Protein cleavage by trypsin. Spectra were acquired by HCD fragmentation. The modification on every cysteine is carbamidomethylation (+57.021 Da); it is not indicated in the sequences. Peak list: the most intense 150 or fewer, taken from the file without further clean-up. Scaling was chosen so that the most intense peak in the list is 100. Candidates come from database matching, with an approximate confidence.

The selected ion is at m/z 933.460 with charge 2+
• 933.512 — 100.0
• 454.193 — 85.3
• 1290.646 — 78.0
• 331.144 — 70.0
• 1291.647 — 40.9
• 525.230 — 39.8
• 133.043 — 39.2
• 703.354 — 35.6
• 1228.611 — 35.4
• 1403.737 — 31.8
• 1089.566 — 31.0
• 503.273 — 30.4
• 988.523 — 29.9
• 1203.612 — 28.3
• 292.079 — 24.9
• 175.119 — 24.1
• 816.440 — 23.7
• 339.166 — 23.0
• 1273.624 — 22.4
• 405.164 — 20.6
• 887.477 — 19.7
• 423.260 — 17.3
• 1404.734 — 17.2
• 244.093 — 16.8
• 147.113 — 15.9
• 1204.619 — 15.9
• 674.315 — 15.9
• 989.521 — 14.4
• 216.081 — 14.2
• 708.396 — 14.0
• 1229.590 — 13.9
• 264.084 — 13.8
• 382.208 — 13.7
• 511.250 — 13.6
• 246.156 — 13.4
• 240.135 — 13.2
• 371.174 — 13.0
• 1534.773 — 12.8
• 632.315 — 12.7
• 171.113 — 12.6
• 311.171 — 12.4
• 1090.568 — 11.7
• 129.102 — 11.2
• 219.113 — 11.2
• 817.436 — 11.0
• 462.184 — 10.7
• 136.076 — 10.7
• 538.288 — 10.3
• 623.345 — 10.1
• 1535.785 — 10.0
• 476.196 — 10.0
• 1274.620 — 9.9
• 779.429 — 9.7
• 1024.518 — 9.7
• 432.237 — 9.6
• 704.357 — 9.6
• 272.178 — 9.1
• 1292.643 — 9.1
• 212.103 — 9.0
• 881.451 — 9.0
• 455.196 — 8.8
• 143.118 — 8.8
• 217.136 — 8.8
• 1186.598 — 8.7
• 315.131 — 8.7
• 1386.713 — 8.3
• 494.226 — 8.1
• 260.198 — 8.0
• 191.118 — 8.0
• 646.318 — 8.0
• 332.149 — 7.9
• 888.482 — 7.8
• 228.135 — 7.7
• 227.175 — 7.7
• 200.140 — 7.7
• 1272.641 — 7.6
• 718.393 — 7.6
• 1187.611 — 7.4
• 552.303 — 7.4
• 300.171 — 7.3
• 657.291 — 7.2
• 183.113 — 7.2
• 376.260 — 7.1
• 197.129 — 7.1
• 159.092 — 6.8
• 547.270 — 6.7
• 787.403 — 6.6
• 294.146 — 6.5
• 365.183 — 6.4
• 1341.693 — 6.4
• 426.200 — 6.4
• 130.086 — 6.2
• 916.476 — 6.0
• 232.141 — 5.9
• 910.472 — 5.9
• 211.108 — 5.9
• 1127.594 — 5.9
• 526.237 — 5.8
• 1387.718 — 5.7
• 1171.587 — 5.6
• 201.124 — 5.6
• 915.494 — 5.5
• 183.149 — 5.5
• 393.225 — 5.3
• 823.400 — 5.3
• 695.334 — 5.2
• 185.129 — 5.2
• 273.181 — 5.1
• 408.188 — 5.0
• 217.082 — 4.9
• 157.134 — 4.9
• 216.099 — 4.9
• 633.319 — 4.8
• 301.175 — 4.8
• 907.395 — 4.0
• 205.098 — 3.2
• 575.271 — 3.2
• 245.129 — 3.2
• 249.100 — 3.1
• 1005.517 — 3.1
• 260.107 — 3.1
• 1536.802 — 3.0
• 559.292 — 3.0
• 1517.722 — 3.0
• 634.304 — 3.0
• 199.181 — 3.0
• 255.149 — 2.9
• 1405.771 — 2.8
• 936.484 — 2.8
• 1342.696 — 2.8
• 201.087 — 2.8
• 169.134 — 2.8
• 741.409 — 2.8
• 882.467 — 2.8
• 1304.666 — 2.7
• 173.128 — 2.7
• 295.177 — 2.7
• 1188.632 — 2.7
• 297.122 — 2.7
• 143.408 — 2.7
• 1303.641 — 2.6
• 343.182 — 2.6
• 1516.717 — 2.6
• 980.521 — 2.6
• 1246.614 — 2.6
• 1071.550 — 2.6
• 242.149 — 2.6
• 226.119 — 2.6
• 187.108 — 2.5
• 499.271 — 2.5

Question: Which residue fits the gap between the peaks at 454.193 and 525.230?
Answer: Between the peaks lies a gap of 71.037, matching alanine (A), for which the residue mass is 71.037.

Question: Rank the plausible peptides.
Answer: (pyro)-QVQDAIGFNMAGLDYLK
Certainty: 99%

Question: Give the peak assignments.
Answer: y1 147.113; y2 260.198; y3 423.260; y4 538.288; y6 708.396; y7 779.429; y8 910.472; y9 1024.518; y10 1171.587; y11 1228.611; y12 1341.693; b2 211.108; b3 339.166; b4 454.193; b5 525.230; b7 695.334; y1-H2O 129.102; y1-NH3 130.086; a2 183.113; a3 311.171; a4 426.200; AIG internal 242.149; MAG internal 260.107; QDA internal 315.131; immonium Y 136.076; b4 13C 455.196; b5 13C 526.237; y12 13C 1342.696
Probably co-isolated: AVCMLSNTTAIAEAWAR [z=2] - b2 171.113; y1 175.119; y2 246.156; b3 331.144; y3 432.237; b4 462.184; y4 503.273; b5 575.271; y5 632.315; y6 703.354; y7 816.440; y8 887.477; y9 988.523; y10 1089.566; y11 1203.612; y12 1290.646; y13 1403.737; y14 1534.773